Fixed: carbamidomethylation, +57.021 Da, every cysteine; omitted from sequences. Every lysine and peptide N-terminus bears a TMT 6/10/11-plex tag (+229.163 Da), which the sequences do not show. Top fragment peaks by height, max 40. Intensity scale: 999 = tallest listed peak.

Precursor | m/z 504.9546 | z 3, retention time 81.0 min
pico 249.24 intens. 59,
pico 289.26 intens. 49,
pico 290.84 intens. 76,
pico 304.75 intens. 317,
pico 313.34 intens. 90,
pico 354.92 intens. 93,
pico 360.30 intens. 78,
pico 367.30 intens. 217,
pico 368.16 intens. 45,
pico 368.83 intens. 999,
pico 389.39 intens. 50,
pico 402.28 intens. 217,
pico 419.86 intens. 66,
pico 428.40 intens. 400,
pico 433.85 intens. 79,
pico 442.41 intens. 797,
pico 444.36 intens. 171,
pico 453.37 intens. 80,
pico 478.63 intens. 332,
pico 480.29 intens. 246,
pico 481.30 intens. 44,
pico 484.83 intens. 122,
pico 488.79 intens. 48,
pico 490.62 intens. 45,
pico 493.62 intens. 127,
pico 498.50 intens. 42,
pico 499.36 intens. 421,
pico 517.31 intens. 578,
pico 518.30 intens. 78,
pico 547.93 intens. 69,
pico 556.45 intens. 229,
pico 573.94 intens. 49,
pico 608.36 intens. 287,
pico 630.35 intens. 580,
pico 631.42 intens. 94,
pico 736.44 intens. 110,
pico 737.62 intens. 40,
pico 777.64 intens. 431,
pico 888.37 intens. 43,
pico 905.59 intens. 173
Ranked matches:
1. HIQQFIDINR: 99%
Modifications: only the fixed ones; Chemical formula: C65[13C]4H110N19[15N]O18; Theoretical neutral mass: 1511.8412 Da; Bonds covered: 8 of 9; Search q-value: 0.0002; Species: Paratrimastix pyriformis; Precursor neutral mass: 1511.842 Da; Residues whose order the peaks leave open: N9-R10
Matched peaks: y2+ 289.26 | b3++ 304.75 | b1+ 367.30 | b1+ isotope 368.16 | b4++ 368.83 | y6++ 389.39 | y3+ 402.28 | b5++ 442.41 | y7-H2O++ 444.36 | y7++ 453.37 | b2+ 480.29 | b2+ isotope 481.30 | y4+ 517.31 | y4+ isotope 518.30 | b7++ 556.45 | y9++ 573.94 | b3+ 608.36 | y5+ 630.35 | y5+ isotope 631.42 | b4+ 736.44 | b4+ isotope 737.62 | y6+ 777.64 | y7+ 905.59

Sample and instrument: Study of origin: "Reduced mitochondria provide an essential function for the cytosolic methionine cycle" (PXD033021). The sample material stems from Paratrimastix pyriformis. Sample conditions: material: cells; tmt channels: differential centrifugation subcellular fractions (LOPIT). Enzymatic digestion was performed using trypsin. Fragmentation was carried out by CID, with Orbitrap Fusion as the instrument. Fragment tolerance: 0.5 m/z.